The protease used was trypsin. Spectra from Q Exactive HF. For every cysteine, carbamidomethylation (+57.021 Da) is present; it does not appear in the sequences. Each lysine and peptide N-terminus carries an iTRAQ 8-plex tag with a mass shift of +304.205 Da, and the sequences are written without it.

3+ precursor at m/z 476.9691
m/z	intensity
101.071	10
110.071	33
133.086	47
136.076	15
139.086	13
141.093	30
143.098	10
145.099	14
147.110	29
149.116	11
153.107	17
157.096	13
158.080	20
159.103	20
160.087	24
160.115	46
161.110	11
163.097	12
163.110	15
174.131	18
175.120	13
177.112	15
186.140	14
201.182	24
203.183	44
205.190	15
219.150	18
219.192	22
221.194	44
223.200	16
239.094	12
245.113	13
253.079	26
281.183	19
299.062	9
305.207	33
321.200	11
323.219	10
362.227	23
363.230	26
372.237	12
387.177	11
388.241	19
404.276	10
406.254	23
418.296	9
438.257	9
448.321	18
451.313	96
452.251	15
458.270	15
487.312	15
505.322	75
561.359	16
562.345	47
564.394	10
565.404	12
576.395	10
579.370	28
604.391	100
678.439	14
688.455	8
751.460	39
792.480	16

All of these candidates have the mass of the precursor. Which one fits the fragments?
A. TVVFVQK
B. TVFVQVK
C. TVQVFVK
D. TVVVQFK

Choose A, TVVFVQK. Match counts for b and y ions: 7 for A, 5 for B, 3 for C and 4 for D.

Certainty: 99%
Peak identities: 451.31: y1, 579.37: y2, 678.44: y3, 406.25: b1, 505.32: b2, 604.39: b3, 751.46: b4, 561.36: y2-H2O, 562.35: y2-NH3, 487.31: b2-H2O, 576.40: a3, 101.07: Imm-Q, 305.21: tag ion